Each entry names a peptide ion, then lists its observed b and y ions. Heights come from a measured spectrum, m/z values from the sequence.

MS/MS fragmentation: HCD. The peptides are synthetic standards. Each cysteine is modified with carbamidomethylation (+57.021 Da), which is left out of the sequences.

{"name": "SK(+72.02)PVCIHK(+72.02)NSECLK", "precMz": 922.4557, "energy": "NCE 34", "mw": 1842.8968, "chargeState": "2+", "ms2": [[147.11,6235,"y1"],[260.20,3796,"y2"],[288.16,10000,"b2"],[385.21,1105,"b3"],[484.28,1423,"b4"],[712.85,1417,"b11²⁺"]]}

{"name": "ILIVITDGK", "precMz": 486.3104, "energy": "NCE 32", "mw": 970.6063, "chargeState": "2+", "ms2": [[147.11,1032,"y1"],[204.13,2164,"y2"],[227.18,10000,"b2"],[319.16,2021,"y3"],[340.26,1486,"b3"],[373.23,175,"y7²⁺"],[420.21,4758,"y4"],[439.33,333,"b4"],[533.29,4561,"y5"],[552.41,21,"b5"],[632.36,5757,"y6"],[745.45,8960,"y7"],[858.53,2209,"y8"]]}

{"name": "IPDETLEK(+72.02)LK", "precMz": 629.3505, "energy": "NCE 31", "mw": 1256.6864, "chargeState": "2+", "ms2": [[147.11,3972,"y1"],[211.14,969,"b2"],[260.20,2147,"y2"],[326.17,643,"b3"],[402.25,38,"y6²⁺"],[455.21,219,"b4"],[460.31,701,"y3"],[499.76,19,"b8²⁺"],[556.26,871,"b5"],[572.81,10000,"y9²⁺"],[589.36,807,"y4"],[702.44,1255,"y5"],[803.49,1990,"y6"],[932.53,1552,"y7"],[998.50,140,"b8"],[1047.56,4153,"y8"],[1144.61,1671,"y9"]]}

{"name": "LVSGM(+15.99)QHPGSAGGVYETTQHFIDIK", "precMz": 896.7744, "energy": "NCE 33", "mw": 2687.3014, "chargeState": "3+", "ms2": [[147.11,5166,"y1"],[213.16,3181,"b2"],[260.20,10000,"y2"],[300.19,386,"b3"],[357.21,333,"b4"],[375.22,2377,"y3"],[386.72,282,"y6²⁺"],[488.31,1639,"y4"],[501.27,260,"y8²⁺"],[504.25,319,"b5"],[551.80,767,"y9²⁺"],[569.77,153,"b12²⁺"],[598.28,774,"b13²⁺"],[616.32,511,"y10²⁺"],[632.31,459,"b6"],[635.38,2834,"y5"],[647.81,813,"b14²⁺"],[697.85,936,"y11²⁺"],[769.37,2888,"b7"],[772.44,3484,"y6"],[793.87,310,"b16²⁺"],[839.93,415,"y15²⁺"],[844.39,517,"b17²⁺"],[900.49,986,"y7"],[911.95,130,"y17²⁺"],[923.44,197,"b9"],[960.48,2891,"y18²⁺"],[1001.54,2343,"y8"],[1010.47,290,"b10"],[1027.47,767,"b20²⁺"],[1029.01,544,"y19²⁺"],[1081.51,462,"b11"],[1101.01,999,"b21²⁺"],[1102.59,3374,"y9"],[1138.53,331,"b12"],[1157.55,490,"b22²⁺"],[1166.55,616,"y21²⁺"],[1195.07,471,"y22²⁺"],[1195.55,1947,"b13"],[1215.06,2274,"b23²⁺"],[1231.63,3113,"y10"],[1238.58,2102,"y23²⁺"],[1288.12,234,"y24²⁺"],[1294.62,2197,"b14"],[1394.70,3162,"y11"],[1457.68,430,"b15"],[1493.76,259,"y12"],[1550.78,162,"y13"],[1586.73,538,"b16"],[1607.81,656,"y14"],[1822.90,158,"y17"],[1916.88,275,"b19"],[1919.95,1014,"y18"]]}

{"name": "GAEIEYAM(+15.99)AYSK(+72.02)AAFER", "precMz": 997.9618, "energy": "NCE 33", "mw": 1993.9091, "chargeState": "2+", "ms2": [[129.07,5815,"b2"],[175.12,8457,"y1"],[258.11,10000,"b3"],[304.16,1973,"y2"],[371.19,1320,"b4"],[451.23,3376,"y3"],[500.24,1343,"b5"],[522.26,3130,"y8²⁺"],[522.27,3130,"y4"],[593.30,3928,"y5"],[734.34,993,"b7"],[793.42,2937,"y6"],[880.45,9409,"y7"],[1043.52,9385,"y8"],[1114.55,9888,"y9"],[1261.59,2749,"y10"],[1332.63,2656,"y11"],[1495.69,1777,"y12"],[1624.73,834,"y13"]]}

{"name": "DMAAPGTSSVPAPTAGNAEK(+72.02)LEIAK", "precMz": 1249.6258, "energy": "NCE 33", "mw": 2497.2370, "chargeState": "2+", "ms2": [[147.11,1698,"y1"],[218.15,1553,"y2"],[247.07,5566,"b2"],[318.11,8081,"b3"],[389.15,1558,"b4"],[486.20,1101,"b5"],[573.36,955,"y5"],[644.27,1647,"b7"],[773.48,1791,"y6"],[902.52,990,"y7"],[973.56,1295,"y8"],[1144.62,1663,"y10"],[1413.76,4316,"y13"],[1581.85,10000,"y15"]]}